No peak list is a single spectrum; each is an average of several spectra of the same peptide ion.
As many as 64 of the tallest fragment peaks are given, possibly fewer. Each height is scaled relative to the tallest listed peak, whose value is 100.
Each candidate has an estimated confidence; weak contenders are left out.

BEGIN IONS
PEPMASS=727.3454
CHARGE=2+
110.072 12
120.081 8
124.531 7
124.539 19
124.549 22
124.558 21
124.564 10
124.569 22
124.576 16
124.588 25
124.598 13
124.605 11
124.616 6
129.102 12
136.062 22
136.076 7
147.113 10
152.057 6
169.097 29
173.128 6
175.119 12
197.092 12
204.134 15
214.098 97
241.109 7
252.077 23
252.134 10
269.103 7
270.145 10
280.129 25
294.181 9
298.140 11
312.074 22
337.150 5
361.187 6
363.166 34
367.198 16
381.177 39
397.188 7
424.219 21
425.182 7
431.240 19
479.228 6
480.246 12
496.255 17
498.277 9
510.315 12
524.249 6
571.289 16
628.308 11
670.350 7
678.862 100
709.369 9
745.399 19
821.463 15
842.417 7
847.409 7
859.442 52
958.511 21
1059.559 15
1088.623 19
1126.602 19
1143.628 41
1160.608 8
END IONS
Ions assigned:
147.113 → y1 +K
294.181 → y2 +F
431.240 → y3 +H
745.399 → y7
859.442 → y8 +N
958.511 → y9 +V
1059.559 → y10 +T
129.102 → y1-H2O
842.417 → y8-NH3
110.072 → H immonium
120.081 → F immonium
Candidate peptides: {"AAAT(ph)TVNGGTVHFK": "95%"}
Modified residues: phosphorylation on T4; Chemical formula: C60H97N18O22P; Calculated monoisotopic mass: 1452.6762 Da; Share of listed intensity explained: 16%; Protein match: Type-1 fimbrial protein, A chain (fimA, P04128); Protein positions: 23-36; Taxon: Escherichia coli; Order not shown by the fragments: A1-T4, G8-V11

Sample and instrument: organism=Escherichia coli. The spectra were recorded with HCD fragmentation.